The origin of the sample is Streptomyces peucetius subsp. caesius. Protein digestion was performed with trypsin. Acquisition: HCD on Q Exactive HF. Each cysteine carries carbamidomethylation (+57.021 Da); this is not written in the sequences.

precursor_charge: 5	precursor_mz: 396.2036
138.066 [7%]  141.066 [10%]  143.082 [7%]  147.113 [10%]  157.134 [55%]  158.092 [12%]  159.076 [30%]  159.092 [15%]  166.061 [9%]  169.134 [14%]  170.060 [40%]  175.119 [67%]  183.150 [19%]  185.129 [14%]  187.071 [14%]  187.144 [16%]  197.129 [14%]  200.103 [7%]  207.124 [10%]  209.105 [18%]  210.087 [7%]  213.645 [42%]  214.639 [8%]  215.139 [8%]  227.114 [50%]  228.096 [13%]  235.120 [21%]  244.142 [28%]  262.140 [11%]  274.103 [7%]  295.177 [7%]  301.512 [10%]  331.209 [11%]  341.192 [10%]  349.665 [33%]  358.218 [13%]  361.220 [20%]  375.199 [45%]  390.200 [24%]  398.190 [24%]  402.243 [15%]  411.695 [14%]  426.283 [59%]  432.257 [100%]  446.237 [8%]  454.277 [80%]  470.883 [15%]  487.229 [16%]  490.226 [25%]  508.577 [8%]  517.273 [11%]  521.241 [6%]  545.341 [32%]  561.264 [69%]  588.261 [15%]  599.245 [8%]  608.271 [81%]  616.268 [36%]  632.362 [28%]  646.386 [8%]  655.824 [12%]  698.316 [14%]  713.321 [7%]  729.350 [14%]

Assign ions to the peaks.
158.092 [y1-NH3] | 175.119 [y1] | 227.114 [b2-NH3] | 244.142 [b2] | 341.192 [b3] | 349.665 [y6^2] | 375.199 [y3] | 398.190 [y7^2] | 426.283 [a4] | 454.277 [b4] | 470.883 [y12^3] | 487.229 [NTRD internal] | 490.226 [y4] | 508.577 [y13^3] | 561.264 [y5] | 698.316 [y6]

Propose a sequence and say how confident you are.
SRPIINTRDEPHADAER
Estimated probability: 99%

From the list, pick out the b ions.
b2, b3 and b4.

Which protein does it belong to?
Pup--protein ligase (pafA, A0ABY6I4L8), residues 186 to 202.

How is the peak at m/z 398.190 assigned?
m/z 398.190: y7^2, the last 7 residues (PHADAER), charge 2+.

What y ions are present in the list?
y1, y3, y4, y5, y6, y7, y12 and y13.